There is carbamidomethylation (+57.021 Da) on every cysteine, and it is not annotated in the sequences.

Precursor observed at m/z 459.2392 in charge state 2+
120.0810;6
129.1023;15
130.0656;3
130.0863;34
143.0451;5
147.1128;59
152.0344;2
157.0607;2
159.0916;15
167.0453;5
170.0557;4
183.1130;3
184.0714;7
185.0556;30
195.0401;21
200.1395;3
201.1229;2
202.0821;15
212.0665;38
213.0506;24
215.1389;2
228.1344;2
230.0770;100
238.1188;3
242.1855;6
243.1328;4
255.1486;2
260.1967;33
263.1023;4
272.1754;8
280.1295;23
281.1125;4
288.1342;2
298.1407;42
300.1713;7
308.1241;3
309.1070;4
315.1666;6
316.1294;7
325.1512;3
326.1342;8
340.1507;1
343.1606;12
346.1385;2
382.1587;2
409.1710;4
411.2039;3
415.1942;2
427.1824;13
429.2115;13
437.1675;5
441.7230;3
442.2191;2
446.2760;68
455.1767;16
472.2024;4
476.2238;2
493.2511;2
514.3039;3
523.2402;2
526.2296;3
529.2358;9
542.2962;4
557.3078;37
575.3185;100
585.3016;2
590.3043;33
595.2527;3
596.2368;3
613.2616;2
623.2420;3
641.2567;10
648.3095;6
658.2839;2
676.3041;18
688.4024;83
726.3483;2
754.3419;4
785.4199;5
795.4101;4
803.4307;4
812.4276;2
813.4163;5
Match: NN[Deamidated]IEWLK (confidence 90%); else N[Deamidated]NIEWLK (confidence 10%)
The peaks do not settle the modification site.
Modified residues: deamidation on N2
Calculated monoisotopic mass: 916.4654 Da
Precursor error: -1.7 ppm
Share of listed intensity explained: 70%
Bond coverage: 6 of 6
Protein's organism: Homo sapiens
Peak assignments for the leading candidate:
b2 230.0770
y4 575.3185
y5 688.4024
y3 446.2760
y1 147.1128
b2-H2O 212.0665
y4-H2O 557.3078
y1-NH3 130.0863
y2 260.1967
b2-NH3 213.0506
b4-NH3 455.1767
a2 202.0821
W immonium 159.0916
y1-H2O 129.1023
internal IEW 429.2115
b3 343.1606
b5-NH3 641.2567
internal WL-CO 272.1754
b3-NH3 326.1342
internal EW 316.1294
internal WL 300.1713
y2-H2O 242.1855
a3 315.1666
y6-H2O 785.4199
b6-NH3 754.3419
internal IE 243.1328
y6 803.4307
internal IEWL 542.2962
b4 472.2024
b3-H2O 325.1512
internal IEW-H2O 411.2039
internal EW-CO 288.1342
internal IE-CO 215.1389
b5 658.2839

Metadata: This sample is of Homo sapiens origin. Digestion was done with trypsin. The spectra were recorded with HCD fragmentation.